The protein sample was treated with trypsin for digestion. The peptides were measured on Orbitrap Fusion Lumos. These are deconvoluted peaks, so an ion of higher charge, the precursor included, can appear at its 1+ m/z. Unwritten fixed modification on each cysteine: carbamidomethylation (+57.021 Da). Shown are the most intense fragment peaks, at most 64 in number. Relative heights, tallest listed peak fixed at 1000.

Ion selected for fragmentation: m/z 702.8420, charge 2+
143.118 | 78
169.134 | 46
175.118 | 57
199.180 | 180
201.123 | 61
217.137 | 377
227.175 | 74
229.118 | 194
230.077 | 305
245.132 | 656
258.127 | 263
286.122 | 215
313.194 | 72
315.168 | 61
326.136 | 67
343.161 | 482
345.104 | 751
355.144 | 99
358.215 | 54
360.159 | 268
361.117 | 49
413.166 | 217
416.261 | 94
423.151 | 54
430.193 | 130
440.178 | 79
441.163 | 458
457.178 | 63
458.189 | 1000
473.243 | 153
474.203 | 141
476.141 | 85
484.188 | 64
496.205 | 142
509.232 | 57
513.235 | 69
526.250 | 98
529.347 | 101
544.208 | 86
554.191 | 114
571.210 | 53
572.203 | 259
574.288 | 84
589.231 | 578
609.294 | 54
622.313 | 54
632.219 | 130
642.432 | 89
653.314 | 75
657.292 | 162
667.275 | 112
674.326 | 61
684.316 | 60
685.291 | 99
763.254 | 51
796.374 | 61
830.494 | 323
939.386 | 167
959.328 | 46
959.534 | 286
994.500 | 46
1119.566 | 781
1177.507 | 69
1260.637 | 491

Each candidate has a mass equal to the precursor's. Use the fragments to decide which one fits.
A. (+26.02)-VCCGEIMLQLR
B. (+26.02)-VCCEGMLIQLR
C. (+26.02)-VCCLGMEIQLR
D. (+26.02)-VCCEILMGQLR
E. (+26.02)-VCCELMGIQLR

Selected: B, (+26.02)-VCCEGMLIQLR.

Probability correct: 90%
Assigned peaks:
mz,ion
175.118,y1
258.127,a2
286.122,b2
358.215,internal-MLI
416.261,y3
529.347,y4
632.219,b5
642.432,y5
763.254,b6
830.494,y7
959.534,y8
1119.566,y9